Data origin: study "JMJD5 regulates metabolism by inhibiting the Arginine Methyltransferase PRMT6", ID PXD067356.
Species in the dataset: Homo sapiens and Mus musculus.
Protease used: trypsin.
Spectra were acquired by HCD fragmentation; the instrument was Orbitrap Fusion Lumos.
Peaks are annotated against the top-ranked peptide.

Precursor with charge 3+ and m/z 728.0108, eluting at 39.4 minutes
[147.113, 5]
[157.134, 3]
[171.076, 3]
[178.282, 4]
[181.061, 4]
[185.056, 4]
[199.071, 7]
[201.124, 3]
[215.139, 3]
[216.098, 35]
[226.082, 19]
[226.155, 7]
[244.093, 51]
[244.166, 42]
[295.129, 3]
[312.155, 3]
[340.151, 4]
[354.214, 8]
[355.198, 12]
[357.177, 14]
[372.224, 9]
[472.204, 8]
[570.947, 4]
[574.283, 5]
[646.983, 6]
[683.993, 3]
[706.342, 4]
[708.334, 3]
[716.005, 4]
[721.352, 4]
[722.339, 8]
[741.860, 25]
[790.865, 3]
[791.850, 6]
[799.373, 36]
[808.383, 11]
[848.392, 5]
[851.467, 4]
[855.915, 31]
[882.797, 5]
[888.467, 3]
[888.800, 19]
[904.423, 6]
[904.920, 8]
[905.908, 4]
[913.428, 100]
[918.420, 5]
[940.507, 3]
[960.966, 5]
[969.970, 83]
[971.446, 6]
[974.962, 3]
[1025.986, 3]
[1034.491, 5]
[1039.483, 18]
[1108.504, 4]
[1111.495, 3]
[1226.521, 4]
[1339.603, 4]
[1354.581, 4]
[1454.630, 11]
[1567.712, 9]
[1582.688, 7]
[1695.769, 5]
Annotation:
ion	m/z
y1	147.113
y2	244.166
y3	372.224
y5	574.283
y6	721.352
y7	808.383
y8	971.446
y9	1108.504
y11^2	706.342
y12^2	741.860
y13^2	799.373
y14^2	855.915
y15^2	913.428
y16^2	969.970
y16^3	646.983
y17^2	1034.491
b2	244.093
b3	357.177
b4	472.204
b8	918.420
b14	1695.769
b14^2	848.392
b15^2	905.908
y2-18	226.155
y3-18	354.214
y3-17	355.198
y13-17^2	790.865
y15-18^2	904.423
y15-17^2	904.920
y16-18^2	960.966
y17-17^2	1025.986
b2-18	226.082
b3-17	340.151
a2	216.098
prec-17^3	722.339
Peptide: NEIDIDAFRHYSFSDQPK
Probability correct: 99%
Mods: none
Calculated monoisotopic mass: 2181.0127 Da
Mass error: -1.0 ppm
Share of listed intensity explained: 79%
Bonds covered: 17 of 17
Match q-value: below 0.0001
Protein match: Rho GTPase-activating protein SYDE2 (SYDE2, Q5VT97)
Protein positions: 656-673
Precursor neutral mass: 2181.011 Da
Order taken from the database: none